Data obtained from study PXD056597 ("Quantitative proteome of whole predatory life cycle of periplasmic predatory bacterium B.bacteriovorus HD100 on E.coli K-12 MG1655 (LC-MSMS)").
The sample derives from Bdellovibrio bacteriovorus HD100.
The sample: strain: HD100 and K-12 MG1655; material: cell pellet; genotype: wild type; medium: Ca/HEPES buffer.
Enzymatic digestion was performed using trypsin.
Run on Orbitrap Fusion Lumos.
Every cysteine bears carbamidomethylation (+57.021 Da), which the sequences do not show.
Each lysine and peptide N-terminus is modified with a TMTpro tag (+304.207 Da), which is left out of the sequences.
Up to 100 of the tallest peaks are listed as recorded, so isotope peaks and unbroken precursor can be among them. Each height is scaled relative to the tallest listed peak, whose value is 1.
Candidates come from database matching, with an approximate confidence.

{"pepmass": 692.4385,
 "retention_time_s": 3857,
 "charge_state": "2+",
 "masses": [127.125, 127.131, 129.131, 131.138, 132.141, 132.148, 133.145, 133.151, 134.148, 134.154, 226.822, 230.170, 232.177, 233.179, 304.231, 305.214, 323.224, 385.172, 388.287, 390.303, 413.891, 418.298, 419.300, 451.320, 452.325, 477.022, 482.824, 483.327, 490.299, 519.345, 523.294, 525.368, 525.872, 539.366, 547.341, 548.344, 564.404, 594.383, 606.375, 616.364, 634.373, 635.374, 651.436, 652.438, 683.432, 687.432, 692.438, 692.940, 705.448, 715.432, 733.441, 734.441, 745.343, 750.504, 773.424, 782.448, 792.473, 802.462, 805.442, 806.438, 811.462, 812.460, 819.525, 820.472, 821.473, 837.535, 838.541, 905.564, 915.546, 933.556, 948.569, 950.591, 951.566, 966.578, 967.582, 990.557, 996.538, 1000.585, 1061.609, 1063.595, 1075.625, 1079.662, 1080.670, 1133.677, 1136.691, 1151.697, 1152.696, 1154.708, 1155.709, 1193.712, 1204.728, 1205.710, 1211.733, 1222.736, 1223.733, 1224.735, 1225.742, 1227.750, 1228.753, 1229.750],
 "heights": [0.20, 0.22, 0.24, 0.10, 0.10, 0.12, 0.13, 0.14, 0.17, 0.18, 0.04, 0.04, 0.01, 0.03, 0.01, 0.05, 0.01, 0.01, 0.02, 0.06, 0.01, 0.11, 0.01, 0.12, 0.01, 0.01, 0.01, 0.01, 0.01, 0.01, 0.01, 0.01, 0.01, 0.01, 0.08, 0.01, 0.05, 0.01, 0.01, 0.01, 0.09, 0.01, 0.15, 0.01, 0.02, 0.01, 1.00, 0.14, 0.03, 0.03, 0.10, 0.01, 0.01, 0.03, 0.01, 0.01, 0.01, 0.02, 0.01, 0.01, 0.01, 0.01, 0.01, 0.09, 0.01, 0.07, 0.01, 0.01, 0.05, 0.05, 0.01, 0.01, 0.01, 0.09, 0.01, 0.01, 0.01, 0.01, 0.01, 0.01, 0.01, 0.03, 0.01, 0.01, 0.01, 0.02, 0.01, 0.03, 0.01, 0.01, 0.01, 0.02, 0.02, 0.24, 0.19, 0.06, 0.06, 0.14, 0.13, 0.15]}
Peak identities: {"451.320": "y1+ +K", "564.404": "y2+ +L", "651.436": "y3+ +S", "750.504": "y4+ +V", "837.535": "y5+ +S", "966.578": "y6+ +E", "418.298": "b1+ +I", "547.341": "b2+ +E", "634.373": "b3+ +S", "733.441": "b4+ +V", "820.472": "b5+ +S", "933.556": "b6+ +L", "819.525": "y5-H2O+", "948.569": "y6-H2O+", "616.364": "b3-H2O+", "715.432": "b4-H2O+", "802.462": "b5-H2O+", "915.546": "b6-H2O+", "390.303": "a1+", "519.345": "a2+", "606.375": "a3+", "705.448": "a4+", "792.473": "a5+", "905.564": "a6+", "683.432": "parent-H2O++", "692.438": "parent++", "305.214": "cleaved tag", "127.125": "reporter", "127.131": "reporter", "129.131": "reporter", "131.138": "reporter", "132.141": "reporter", "132.148": "reporter", "133.145": "reporter", "133.151": "reporter", "134.148": "reporter", "134.154": "reporter", "419.300": "b1+ M+1", "452.325": "y1+ M+1", "548.344": "b2+ M+1", "635.374": "b3+ M+1", "652.438": "y3+ M+1", "692.940": "parent++ M+1", "734.441": "b4+ M+1", "821.473": "b5+ M+1", "838.541": "y5+ M+1", "967.582": "y6+ M+1"}
First choice: IESVSLK
Probability: 0.99
Close rivals: n/a
Modified residues: only the fixed ones | Formula: C50[13C]14H112N10[15N]4O18 | Error: -0.4 ppm | Intensity explained: 75% | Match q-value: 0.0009